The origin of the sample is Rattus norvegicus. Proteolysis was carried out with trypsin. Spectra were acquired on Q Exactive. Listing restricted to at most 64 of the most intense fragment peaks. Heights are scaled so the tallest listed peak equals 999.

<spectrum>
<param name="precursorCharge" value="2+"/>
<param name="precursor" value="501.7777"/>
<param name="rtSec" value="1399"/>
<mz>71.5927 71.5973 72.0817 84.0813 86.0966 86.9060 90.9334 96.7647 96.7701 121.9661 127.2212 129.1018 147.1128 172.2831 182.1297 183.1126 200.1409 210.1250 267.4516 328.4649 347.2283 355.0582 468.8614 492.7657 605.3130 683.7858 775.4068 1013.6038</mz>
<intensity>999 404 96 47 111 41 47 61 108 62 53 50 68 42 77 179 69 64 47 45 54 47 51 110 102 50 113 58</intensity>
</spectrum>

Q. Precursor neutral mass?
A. The expression (m/z − 1.00728) × 2 evaluates to 1001.541 Da.

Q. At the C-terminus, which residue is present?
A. That is lysine (K).

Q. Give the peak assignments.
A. 147.1128: y1, 347.2283: y3, 605.3130: y5, 775.4068: y7, 129.1018: y1-H2O, 210.1250: b2-H2O, 200.1409: a2, 492.7657: precursor-H2O^2, 72.0817: V immonium, 84.0813: K-NH3 immonium, 86.0966: L/I immonium

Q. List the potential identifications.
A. QVAVEELSK (prob. 98%)

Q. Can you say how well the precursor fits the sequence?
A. Theoretical m/z = 501.7769, thus error = +1.5 ppm.

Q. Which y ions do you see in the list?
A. y1, y3, y5 and y7.

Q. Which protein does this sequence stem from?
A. Ribosyldihydronicotinamide dehydrogenase [quinone] (Nqo2, Q6AY80), residues 24 to 32; it is shared, with other genes numbering 1.